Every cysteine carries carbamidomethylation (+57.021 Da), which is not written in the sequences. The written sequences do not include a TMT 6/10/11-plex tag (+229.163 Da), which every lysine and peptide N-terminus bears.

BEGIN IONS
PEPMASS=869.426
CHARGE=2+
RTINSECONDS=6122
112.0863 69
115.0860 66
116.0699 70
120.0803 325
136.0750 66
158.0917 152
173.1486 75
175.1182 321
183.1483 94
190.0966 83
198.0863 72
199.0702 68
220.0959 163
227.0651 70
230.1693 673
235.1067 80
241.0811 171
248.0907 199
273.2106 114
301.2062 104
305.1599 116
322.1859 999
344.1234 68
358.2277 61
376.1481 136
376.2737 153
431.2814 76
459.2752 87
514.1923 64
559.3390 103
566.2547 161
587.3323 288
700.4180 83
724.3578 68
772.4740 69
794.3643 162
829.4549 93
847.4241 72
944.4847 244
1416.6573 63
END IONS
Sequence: AGTQIEN[Deamidated]IDEDFR (near certain)
Chemical formula: C71[13C]4H117N18[15N]O28
Calculated mass: 1736.8420 Da
Matched intensity: 69%
Bonds covered: 10 of 12
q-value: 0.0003
Species: Homo sapiens
Order not fixed by the main ion series: I8-D9, E10-D11
Matched peaks:
Imm-R-NH3: 112.09
Imm-F: 120.08
y1-NH3: 158.09
y1: 175.12
tag ion: 230.17
a1: 273.21
b1: 301.21
y2-NH3: 305.16
y2: 322.19
b2: 358.23
a3: 431.28
b3: 459.28
a4: 559.34
y4: 566.25
b4: 587.33
b5: 700.42
y6: 794.36
b6: 829.45
b7: 944.48
b11: 1416.66

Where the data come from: The sample was obtained from Homo sapiens. Sample details: strain: HuCCT1; material: biliary tract cancer cells; extract: whole proteome. Protease for the digest: trypsin. Tandem mass spectra were obtained on Q Exactive.